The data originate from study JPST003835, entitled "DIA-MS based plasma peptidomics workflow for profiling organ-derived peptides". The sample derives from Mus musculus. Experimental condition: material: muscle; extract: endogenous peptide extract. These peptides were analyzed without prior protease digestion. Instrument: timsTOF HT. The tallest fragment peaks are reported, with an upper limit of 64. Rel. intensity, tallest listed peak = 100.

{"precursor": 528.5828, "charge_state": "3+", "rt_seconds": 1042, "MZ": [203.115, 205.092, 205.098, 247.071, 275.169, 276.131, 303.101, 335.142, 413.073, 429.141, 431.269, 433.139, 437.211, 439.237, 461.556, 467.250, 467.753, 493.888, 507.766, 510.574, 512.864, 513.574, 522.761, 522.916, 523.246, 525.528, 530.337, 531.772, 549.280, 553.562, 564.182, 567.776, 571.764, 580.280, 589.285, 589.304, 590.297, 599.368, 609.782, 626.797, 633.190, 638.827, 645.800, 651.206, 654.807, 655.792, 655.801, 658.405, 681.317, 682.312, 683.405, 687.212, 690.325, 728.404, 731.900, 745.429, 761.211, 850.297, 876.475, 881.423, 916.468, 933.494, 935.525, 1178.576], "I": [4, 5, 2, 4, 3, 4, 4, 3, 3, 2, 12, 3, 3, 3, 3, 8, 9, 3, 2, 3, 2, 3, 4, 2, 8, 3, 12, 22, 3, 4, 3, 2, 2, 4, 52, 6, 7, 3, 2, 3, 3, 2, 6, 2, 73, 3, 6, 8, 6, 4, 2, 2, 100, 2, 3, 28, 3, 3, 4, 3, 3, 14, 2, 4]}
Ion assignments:
  205.098 b2
  275.169 y2
  276.131 b3
  431.269 y3
  433.139 internal-MDEG
  467.250 y8(2+)
  467.753 y8(2+) 13C
  522.761 y9-H2O(2+)
  522.916 precursor-NH3(3+)
  530.337 y4
  531.772 y9(2+)
  580.280 y10-H2O(2+)
  589.285 y10(2+)
  645.800 y11-H2O(2+)
  654.807 y11(2+)
  658.405 y5
  681.317 y12-H2O(2+)
  690.325 y12(2+)
  728.404 y6-NH3
  745.429 y6
  876.475 y7
  916.468 y8-NH3
  933.494 y8
ID: GFAMDEGMSQVRKQ
P(correct): 99%
Modified residues: none
Formula: C65H106N20O22S2
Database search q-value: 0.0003